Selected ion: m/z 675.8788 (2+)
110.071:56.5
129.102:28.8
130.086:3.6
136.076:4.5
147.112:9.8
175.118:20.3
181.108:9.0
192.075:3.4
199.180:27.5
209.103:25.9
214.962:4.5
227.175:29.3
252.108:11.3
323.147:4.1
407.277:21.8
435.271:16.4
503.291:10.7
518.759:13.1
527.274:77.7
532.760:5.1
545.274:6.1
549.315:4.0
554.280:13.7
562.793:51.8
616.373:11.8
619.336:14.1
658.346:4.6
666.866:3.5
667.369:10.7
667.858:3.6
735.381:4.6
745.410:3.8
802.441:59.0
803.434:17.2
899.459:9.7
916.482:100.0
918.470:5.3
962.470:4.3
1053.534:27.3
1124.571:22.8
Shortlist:
1. LLAHNGEINTLR, secure, 99%
Modifications: none; Precursor error: +1.1 ppm; Share of listed intensity explained: 87%; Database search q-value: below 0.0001
Peak assignments: 175.118 y1 +R, 503.291 y4 +NTL, 616.373 y5 +I, 745.410 y6 +E, 802.441 y7 +G, 916.482 y8 +N, 1053.534 y9 +H, 527.274 y9++, 1124.571 y10 +A, 562.793 y10++, 619.336 y11++ +L, 227.175 b2 +LL, 435.271 b4 +AH, 549.315 b5 +N, 735.381 b7 +GE, 899.459 y8-NH3, 518.759 y9-NH3++, 554.280 y10-NH3++, 199.180 a2, 407.277 a4, 666.866 precursor-H2O++, 667.369 precursor-NH3++, 181.108 int(AH-CO), 209.103 int(AH), 252.108 int(HN), 323.147 int(AHN), 110.071 immonium H

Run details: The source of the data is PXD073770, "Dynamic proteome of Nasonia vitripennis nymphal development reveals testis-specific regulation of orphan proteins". The biological source of the sample is Nasonia vitripennis. Digest: trypsin. MS instrument: Q Exactive HF.